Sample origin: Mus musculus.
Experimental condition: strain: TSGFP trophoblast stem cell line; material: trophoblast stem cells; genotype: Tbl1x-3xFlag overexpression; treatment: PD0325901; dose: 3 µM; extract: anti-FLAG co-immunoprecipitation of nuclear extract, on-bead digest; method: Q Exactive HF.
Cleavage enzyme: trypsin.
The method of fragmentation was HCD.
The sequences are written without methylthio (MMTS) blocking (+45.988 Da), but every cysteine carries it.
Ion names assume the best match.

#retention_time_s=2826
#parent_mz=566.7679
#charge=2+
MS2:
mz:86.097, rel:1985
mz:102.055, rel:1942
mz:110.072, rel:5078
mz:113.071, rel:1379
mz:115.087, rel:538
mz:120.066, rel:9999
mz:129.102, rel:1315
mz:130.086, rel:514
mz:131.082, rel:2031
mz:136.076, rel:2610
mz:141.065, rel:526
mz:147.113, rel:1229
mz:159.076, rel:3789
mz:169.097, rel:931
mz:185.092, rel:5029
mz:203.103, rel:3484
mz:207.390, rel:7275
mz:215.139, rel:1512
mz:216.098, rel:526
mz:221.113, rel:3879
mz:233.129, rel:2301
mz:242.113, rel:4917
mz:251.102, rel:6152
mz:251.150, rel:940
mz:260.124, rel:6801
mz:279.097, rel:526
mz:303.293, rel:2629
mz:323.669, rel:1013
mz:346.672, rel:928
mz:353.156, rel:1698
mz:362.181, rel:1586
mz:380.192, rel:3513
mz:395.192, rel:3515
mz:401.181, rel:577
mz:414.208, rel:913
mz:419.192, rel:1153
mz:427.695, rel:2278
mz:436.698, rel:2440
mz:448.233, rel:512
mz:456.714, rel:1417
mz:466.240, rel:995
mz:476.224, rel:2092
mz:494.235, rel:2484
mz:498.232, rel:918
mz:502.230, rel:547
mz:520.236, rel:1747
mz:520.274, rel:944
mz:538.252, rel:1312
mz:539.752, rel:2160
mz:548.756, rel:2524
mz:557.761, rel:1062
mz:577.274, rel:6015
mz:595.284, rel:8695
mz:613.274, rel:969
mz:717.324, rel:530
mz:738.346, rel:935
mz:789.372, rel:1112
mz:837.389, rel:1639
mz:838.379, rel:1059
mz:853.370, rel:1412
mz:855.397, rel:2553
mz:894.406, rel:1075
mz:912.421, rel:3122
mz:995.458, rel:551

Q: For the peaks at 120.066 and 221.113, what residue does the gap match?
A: The gap is 101.047, which matches threonine (T), residue mass 101.048.

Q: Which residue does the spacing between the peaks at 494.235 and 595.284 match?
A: Here the gap is 101.049, a match for threonine (T) with its residue mass of 101.048.

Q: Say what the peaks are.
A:
- y1, 120.066
- y2, 221.113
- y5, 538.252
- b3, 380.192
- b4, 494.235
- b5, 595.284
- b6(2+), 346.672
- b7, 855.397
- b8, 912.421
- b8(2+), 456.714
- y2-18, 203.103
- y3-18, 260.124
- y5-18, 520.236
- y8-18(2+), 436.698
- b3-18, 362.181
- b4-18, 476.224
- b5-18, 577.274
- b7-18, 837.389
- b7-17, 838.379
- b8-18, 894.406
- b9-18, 995.458
- b9-18(2+), 498.232
- a1, 102.055
- a2, 215.139
- a4, 466.240
- precursor-18(2+), 557.761
- internal GT-28, 131.082
- internal GT-18, 141.065
- internal GT, 159.076
- internal NT, 216.098
- internal LH, 251.150
- internal HNT, 353.156
- internal TPYG, 419.192
- imm L/I, 86.097
- imm H, 110.072
- imm Y, 136.076

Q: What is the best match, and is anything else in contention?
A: ELHNTPYGTT
Confidence: very strong